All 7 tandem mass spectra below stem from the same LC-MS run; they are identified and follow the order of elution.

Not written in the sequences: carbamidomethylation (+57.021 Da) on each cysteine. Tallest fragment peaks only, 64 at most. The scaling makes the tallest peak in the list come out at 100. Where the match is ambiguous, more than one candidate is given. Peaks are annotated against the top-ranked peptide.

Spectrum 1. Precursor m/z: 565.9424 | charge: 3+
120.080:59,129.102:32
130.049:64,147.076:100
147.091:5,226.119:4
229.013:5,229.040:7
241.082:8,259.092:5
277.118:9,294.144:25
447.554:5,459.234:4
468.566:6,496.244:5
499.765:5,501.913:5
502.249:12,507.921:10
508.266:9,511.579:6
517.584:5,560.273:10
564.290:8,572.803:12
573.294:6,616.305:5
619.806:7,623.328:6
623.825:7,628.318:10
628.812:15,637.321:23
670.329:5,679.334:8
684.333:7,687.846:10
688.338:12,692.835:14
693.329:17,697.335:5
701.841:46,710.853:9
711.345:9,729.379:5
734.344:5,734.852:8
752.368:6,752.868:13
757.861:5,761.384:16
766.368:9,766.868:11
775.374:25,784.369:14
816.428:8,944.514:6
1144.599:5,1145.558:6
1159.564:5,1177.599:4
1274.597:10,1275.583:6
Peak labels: 147.076 [y1], 294.144 [y2], 784.369 [y13 2+], 616.305 [b5], 729.379 [b6], 816.428 [b7], 944.514 [b8], 1144.599 [b10], 572.803 [b10 2+], 637.321 [b11 2+], 701.841 [b12 2+], 775.374 [b13 2+], 130.049 [y1-NH3], 277.118 [y2-NH3], 226.119 [b2-H2O], 499.765 [b9-NH3 2+], 564.290 [b10-NH3 2+], 628.318 [b11-H2O 2+], 628.812 [b11-NH3 2+], 692.835 [b12-H2O 2+], 693.329 [b12-NH3 2+], 766.368 [b13-H2O 2+], 766.868 [b13-NH3 2+], 560.273 [precursor-NH3 3+], 241.082 [internal EE-H2O], 259.092 [internal EE], 120.080 [immonium F]
Rank 1: KDESRISKAEEEFQ (near certain, 99%)
Elemental formula: C71H114N20O28

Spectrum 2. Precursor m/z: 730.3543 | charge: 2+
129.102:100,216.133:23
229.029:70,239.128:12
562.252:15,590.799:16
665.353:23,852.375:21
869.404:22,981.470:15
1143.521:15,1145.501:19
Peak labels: 665.353 [y6], 1145.501 [y10], 216.133 [b2], 852.375 [b8], 590.799 [b11 2+]
Rank 1: KSVSDYDGKLSNF (very likely, 90%)
Elemental formula: C64H98N16O23

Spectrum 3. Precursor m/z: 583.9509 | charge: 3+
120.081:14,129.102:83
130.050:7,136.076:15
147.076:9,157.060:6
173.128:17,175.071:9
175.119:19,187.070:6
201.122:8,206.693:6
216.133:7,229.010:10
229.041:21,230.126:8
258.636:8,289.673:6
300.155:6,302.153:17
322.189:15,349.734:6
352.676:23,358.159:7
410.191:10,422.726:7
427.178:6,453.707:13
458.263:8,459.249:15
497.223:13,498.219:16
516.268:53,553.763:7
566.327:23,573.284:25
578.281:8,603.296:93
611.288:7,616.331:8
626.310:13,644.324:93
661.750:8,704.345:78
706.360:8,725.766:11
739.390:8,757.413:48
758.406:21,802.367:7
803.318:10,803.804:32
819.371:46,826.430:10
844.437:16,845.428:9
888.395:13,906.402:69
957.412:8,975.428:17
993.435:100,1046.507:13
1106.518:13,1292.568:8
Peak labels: 175.119 [y1], 322.189 [y2], 459.249 [y3], 230.126 [y3 2+], 516.268 [y4], 258.636 [y4 2+], 603.296 [y5], 302.153 [y5 2+], 704.345 [y6], 352.676 [y6 2+], 819.371 [y7], 410.191 [y7 2+], 906.402 [y8], 453.707 [y8 2+], 993.435 [y9], 497.223 [y9 2+], 1106.518 [y10], 553.763 [y10 2+], 1292.568 [y12], 216.133 [b2], 458.263 [b4], 573.284 [b5], 644.324 [b6], 757.413 [b7], 844.437 [b8], 422.726 [b8 2+], 1046.507 [b10], 888.395 [y8-H2O], 975.428 [y9-H2O], 802.367 [y15-H2O 2+], 626.310 [b6-H2O], 739.390 [b7-H2O], 826.430 [b8-H2O], 616.331 [a6], 578.281 [precursor-NH3 3+], 147.076 [internal SS-CO], 157.060 [internal SS-H2O], 173.128 [internal SL-CO], 175.071 [internal SS], 187.070 [internal DA], 201.122 [internal SL], 300.155 [internal DAL], 358.159 [internal LED], 120.081 [immonium F]
Rank 1: KSLEDALSSDTSGHFR (very likely, 90%)
Elemental formula: C73H116N22O28

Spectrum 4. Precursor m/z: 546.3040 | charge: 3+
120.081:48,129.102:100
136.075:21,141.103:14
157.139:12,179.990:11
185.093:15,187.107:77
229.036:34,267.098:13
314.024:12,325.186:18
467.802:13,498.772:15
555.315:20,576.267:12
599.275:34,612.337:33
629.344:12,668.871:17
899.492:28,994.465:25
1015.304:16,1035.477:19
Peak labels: 187.107 [y2], 899.492 [b8], 498.772 [b9 2+], 555.315 [b10 2+], 612.337 [b11 2+], 668.871 [b12 2+], 325.186 [internal PLN]
Rank 1: KGVREVTEPLNLNPA (very likely, 90%)
Elemental formula: C71H121N21O23

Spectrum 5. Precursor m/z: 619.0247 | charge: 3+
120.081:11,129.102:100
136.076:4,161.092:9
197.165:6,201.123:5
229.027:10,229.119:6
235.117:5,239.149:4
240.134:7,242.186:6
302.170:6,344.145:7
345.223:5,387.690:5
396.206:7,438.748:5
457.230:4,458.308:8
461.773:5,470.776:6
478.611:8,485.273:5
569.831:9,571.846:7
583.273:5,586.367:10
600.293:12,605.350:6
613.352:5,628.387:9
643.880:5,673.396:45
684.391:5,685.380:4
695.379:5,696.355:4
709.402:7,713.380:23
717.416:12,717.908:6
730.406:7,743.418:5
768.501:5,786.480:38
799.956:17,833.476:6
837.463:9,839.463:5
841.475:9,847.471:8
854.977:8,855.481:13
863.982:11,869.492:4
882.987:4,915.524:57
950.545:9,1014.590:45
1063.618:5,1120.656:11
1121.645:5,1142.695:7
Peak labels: 345.223 [y3], 458.308 [y4], 586.367 [y5], 673.396 [y6], 786.480 [y7], 915.524 [y8], 1014.590 [y9], 1142.695 [y10], 571.846 [y10 2+], 628.387 [y11 2+], 743.418 [y13 2+], 799.956 [y14 2+], 863.982 [y15 2+], 485.273 [b4], 600.293 [b5], 713.380 [b6], 841.475 [b7], 470.776 [b8 2+], 854.977 [y15-H2O 2+], 239.149 [b2-H2O], 240.134 [b2-NH3], 120.081 [b2-H2O 2+], 583.273 [b5-NH3], 696.355 [b6-NH3], 461.773 [b8-H2O 2+], 613.352 [precursor-NH3 3+], 201.123 [internal LS], 229.119 [internal LD], 242.186 [internal LK], 344.145 [internal LDD], 457.230 [internal LDDL], 855.481 [y15-H2O 2+ isotope]
Rank 1: KQLDDLKVELSQLRVA (near certain, 99%)
Elemental formula: C81H143N23O26

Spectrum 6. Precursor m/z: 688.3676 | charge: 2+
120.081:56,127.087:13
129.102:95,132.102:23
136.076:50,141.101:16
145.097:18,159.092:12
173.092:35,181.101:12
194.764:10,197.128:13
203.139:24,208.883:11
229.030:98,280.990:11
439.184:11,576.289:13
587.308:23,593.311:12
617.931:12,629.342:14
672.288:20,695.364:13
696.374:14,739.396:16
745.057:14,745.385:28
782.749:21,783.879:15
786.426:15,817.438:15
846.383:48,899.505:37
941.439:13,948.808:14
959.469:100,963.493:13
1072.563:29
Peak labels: 132.102 [y1], 203.139 [y2], 846.383 [b8], 959.469 [b9], 1072.563 [b10], 587.308 [b11 2+]
Rank 1: KGSISEDELITAI (very likely, 90%)
Elemental formula: C59H102N14O23

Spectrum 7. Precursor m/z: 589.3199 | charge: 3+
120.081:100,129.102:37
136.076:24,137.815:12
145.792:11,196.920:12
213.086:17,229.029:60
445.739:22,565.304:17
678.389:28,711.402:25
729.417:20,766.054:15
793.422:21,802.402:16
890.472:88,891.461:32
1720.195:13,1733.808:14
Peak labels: 565.304 [y4], 678.389 [y5], 793.422 [y6], 890.472 [y7], 445.739 [y7 2+], 729.417 [b7], 711.402 [b7-H2O], 213.086 [internal PD], 120.081 [immonium F], 136.076 [immonium Y]
Rank 1: KELSAVTFPDIIRNY (very likely, 90%)
Elemental formula: C81H128N20O24

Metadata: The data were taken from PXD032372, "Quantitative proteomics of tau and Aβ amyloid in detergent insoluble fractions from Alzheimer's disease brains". Source species: Homo sapiens. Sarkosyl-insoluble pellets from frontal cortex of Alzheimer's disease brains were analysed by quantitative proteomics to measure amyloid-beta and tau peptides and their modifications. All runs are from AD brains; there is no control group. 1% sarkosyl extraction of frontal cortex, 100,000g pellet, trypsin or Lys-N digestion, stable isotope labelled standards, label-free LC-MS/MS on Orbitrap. The sample: material: frontal cortex; clinical group: Alzheimer's disease. Proteins were digested with Lys-N. How were the spectra acquired? On Orbitrap Eclipse, using HCD.